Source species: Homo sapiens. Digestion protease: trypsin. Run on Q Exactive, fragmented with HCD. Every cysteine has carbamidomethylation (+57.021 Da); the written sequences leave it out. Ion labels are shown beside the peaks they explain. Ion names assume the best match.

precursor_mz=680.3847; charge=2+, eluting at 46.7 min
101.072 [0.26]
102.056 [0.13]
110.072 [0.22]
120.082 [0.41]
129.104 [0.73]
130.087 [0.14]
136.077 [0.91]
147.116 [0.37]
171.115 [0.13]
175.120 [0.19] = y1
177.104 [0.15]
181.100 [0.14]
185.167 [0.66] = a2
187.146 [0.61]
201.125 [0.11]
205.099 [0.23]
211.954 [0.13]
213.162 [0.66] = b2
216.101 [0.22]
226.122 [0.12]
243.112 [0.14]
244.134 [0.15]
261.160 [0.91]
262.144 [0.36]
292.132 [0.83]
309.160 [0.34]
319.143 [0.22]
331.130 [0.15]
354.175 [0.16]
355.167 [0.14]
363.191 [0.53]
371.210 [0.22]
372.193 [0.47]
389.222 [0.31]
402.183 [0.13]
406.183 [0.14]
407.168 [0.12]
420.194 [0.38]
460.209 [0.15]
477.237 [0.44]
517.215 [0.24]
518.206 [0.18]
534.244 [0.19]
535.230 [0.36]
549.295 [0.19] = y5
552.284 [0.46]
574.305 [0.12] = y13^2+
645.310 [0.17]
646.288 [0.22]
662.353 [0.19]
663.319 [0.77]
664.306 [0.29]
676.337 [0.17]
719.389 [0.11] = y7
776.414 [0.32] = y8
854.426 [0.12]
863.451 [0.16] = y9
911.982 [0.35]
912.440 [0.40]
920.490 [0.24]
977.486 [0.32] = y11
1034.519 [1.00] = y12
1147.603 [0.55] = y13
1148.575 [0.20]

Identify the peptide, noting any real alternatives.
LVLGGGSGGITMAAR, 99%